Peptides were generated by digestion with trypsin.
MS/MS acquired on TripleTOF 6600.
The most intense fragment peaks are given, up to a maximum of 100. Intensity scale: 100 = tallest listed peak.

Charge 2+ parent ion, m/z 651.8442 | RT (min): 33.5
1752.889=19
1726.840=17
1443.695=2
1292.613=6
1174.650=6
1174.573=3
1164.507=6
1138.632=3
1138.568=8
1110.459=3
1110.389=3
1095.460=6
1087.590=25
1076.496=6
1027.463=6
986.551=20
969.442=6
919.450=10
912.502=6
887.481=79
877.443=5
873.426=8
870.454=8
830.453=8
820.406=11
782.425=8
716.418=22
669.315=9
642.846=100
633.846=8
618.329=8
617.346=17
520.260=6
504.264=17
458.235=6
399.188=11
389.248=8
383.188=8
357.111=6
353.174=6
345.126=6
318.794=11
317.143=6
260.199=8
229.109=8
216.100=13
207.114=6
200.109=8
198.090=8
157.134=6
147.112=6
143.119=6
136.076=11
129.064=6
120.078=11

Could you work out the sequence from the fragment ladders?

Precursor m/z 651.8442, charge 2+, neutral mass 1301.674 Da.

Here is the y series, read from the C-terminus and starting from water plus a proton (19.018):
y1 147.112: +128.094 = K
y2 260.199: +113.087 = L/I
y4 504.264: +244.065 = a gap consistent with D + E
y5 617.346: +113.082 = L/I
y6 716.418: +99.072 = V
y7 830.453: +114.035 = N
y8 887.481: +57.028 = G
y9 986.551: +99.070 = V
y10 1087.590: +101.039 = T
From the final y ion to the full peptide (MH+): 215.09 = a gap consistent with N + T, or Q + S

The b-ion series, read from the N-terminus, with a start of 1.007 (one proton):
b2 216.100: +215.093 = a gap consistent with N + T, or Q + S
b3 317.143: +101.043 = T

These steps get as far as [215.093]TVGNVL[244.065]LK, leaving the gaps open. Any L could be I.

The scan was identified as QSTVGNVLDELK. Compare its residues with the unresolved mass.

QS weighs 215.091, for the gap of 215.093.
DE weighs 244.070, for the gap of 244.065.
Whole peptide: calculated 1301.683 Da, measured 1301.674.

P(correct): 90%
Interpreted peaks: 147.112 (y1+) | 198.090 (b2-H2O+) | 216.100 (b2+) | 260.199 (y2+) | 317.143 (b3+) | 399.188 (b4-NH3+) | 504.264 (y4+) | 617.346 (y5+) | 642.846 (precursor-H2O++) | 669.315 (b7-NH3+) | 716.418 (y6+) | 830.453 (y7+) | 870.454 (y8-NH3+) | 887.481 (y8+) | 986.551 (y9+) | 1087.590 (y10+) | 1138.568 (b11-H2O+) | 1174.650 (y11+)